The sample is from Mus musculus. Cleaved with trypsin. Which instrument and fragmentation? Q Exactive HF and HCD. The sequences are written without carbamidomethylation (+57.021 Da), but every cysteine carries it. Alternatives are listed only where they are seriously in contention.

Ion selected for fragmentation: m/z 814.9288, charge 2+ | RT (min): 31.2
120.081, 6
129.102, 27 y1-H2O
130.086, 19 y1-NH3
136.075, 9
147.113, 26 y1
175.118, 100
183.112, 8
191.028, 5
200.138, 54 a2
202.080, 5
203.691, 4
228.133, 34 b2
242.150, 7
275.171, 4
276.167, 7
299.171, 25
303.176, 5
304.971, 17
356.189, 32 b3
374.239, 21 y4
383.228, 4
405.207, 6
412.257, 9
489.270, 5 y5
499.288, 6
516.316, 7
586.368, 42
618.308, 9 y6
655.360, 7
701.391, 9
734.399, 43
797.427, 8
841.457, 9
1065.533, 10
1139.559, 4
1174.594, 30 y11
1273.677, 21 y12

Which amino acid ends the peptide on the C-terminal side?
K (lysine).

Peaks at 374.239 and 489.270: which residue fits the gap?
Observed difference: 115.031. Matching residue: aspartate (D). Residue mass: 115.027.

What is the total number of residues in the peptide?
It contains 15 residues.

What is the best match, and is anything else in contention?
NLQVSNNKIEDAGVK
Estimated probability: 99%

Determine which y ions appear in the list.
y1, y4, y5, y6, y11 and y12.

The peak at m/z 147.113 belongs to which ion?
mz=147.113; ion=y1; description=the last residue (K), charge 1+

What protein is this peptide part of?
NACHT, LRR and PYD domains-containing protein 4C (Nlrp4c, Q3TKR3), residues 864 to 878.

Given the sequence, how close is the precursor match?
Calculated m/z 814.9338 implies an error of -6.1 ppm.